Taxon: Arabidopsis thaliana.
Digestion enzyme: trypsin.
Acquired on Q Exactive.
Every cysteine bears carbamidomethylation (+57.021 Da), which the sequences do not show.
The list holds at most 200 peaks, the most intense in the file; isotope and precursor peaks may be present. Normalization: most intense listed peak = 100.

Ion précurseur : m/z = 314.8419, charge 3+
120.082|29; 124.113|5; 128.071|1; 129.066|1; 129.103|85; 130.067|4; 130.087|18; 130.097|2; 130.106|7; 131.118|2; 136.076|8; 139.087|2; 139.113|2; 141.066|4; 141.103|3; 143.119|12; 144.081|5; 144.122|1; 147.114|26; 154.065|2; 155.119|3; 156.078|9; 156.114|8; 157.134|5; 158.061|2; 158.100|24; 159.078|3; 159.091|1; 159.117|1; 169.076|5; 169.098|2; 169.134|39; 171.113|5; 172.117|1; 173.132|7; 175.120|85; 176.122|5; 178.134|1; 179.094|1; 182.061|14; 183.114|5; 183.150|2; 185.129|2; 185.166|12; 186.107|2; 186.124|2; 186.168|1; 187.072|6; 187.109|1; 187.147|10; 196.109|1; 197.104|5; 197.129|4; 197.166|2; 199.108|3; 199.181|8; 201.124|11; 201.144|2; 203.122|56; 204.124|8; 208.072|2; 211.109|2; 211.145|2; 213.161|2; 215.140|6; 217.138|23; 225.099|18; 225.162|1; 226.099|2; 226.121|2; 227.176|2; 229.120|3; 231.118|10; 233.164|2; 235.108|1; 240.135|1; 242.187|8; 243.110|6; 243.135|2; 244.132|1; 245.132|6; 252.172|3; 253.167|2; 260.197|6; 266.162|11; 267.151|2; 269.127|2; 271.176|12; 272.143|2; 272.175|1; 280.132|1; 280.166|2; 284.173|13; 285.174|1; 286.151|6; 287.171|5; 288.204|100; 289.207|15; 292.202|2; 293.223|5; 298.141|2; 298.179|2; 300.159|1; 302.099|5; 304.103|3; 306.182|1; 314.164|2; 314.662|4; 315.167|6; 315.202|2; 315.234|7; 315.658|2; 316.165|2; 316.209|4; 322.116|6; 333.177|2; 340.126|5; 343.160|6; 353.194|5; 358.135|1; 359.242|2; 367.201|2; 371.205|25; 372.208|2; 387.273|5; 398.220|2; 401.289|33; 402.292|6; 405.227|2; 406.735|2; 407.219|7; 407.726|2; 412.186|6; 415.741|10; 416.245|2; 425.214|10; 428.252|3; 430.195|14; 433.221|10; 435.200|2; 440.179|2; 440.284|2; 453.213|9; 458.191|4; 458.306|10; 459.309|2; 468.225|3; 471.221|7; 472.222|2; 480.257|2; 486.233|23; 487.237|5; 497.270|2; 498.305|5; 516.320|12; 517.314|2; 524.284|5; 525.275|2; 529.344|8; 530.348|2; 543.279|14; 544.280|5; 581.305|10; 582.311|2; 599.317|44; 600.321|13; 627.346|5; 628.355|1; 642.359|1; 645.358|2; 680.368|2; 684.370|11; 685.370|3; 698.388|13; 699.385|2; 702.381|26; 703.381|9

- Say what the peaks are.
  - 129.103: y1-H2O
- 130.087: y1-NH3
- 147.114: y1
- 186.107: y3(2+)
- 217.138: a2
- 235.108: y4-NH3(2+)
- 245.132: b2
- 266.162: y2-H2O
- 284.173: y2
- 285.174: y2 13C
- 300.159: y5(2+)
- 353.194: y3-H2O
- 371.205: y3
- 372.208: y3 13C
- 468.225: y4-H2O
- 486.233: y4
- 487.237: y4 13C
- 581.305: y5-H2O
- 582.311: y5-H2O 13C
- 599.317: y5
- 600.321: y5 13C
- 680.368: y6-H2O
- 698.388: y6
- 699.385: y6 13C

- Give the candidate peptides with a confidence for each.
  IMVLDSHK 0.99

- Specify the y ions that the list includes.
  y1, y2, y3, y4, y5 and y6.

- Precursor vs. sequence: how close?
  Error in ppm: +3.6 (calculated m/z 314.8408).

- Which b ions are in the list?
  b2.